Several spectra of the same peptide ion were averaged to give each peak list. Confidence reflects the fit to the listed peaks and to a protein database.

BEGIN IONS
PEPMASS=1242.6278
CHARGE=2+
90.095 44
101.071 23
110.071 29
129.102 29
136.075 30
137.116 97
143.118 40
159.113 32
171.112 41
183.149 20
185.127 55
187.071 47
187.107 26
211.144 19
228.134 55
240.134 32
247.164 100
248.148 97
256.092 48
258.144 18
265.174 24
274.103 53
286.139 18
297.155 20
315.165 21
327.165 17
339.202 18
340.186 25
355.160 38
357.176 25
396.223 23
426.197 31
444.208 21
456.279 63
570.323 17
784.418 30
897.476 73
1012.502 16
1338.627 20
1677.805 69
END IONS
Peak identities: {"y1": 185.127, "y4": 456.279, "y5": 570.323, "y8": 897.476, "y9": 1012.502, "y11": 1338.627, "y14": 1677.805, "b2": 171.112, "b3": 228.134, "b4": 357.176, "b5": 444.208, "b5-18": 426.197, "a2": 143.118, "int. GES-18": 256.092, "int. GES": 274.103, "int. VGE": 286.139, "int. SVQ-18": 297.155, "int. SVQ": 315.165, "int. PLE": 340.186, "imm Q": 101.071, "imm Y": 136.075}
Top candidate: AVGESVQK(+8.01)PLEYYDNNVNGTLR(+10.01)
Confidence: confident, 99%
Modifications: a heavy SILAC label on K8 and a heavy SILAC label on R22 | Molecular formula: C95[13C]12H168N24[15N]6O37 | Calculated mass: 2483.2411 Da | Intensity explained: 51% | Bond coverage: 11 of 21 | Protein match: UDP-glucose 4-epimerase (galE, P09147) | Position in protein: 85-106 | Protein's organism: Escherichia coli

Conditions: The sample originates from Escherichia coli. Precursors were fragmented using HCD.